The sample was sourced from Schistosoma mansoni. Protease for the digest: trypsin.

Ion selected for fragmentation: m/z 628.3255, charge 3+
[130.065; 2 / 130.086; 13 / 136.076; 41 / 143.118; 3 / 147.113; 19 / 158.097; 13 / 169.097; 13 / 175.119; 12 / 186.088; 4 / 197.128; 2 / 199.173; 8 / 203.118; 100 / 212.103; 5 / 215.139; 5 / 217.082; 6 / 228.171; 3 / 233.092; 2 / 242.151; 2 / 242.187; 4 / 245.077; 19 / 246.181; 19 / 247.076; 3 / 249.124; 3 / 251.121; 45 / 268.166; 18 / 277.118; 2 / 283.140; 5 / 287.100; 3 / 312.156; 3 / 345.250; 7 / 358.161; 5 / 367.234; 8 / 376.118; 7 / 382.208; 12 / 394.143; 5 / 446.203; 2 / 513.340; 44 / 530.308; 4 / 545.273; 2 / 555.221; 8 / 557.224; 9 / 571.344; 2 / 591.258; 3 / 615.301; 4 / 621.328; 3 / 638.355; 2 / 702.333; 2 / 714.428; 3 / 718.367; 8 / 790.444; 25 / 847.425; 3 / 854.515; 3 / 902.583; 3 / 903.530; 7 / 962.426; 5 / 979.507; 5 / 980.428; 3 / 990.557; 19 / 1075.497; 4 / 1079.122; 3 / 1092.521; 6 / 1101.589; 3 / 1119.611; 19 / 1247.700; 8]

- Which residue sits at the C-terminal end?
  It is lysine (K).

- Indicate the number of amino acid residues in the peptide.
  16 residues in total.

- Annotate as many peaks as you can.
  * 130.086 = y1-NH3
* 136.076 = Y immonium
* 147.113 = y1
* 169.097 = internal-PA
* 212.103 = internal-NP
* 217.082 = internal-ES
* 228.171 = y2-H2O
* 242.187 = internal-LK
* 245.077 = internal-DE
* 246.181 = y2
* 247.076 = internal-MD
* 251.121 = a2
* 268.166 = internal-PAV
* 283.140 = internal-NPA
* 345.250 = y3
* 358.161 = internal-DEL
* 367.234 = internal-PAVV
* 376.118 = internal-MDE
* 382.208 = internal-NPAV
* 394.143 = b3
* 446.203 = internal-YNPA
* 513.340 = y5
* 790.444 = y7
* 903.530 = y8
* 962.426 = b8-H2O
* 990.557 = y9
* 1101.589 = y10-H2O
* 1119.611 = y10
* 1247.700 = y11

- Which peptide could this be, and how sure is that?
  FMDELKESLYNPAVVK - confident

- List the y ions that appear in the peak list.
  y1, y2, y3, y5, y7, y8, y9, y10 and y11.

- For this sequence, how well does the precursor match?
  theoretical_mz=628.3255; error=0.0 ppm.

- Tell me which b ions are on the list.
  b3.

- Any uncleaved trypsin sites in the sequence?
  1, C-terminal to K6.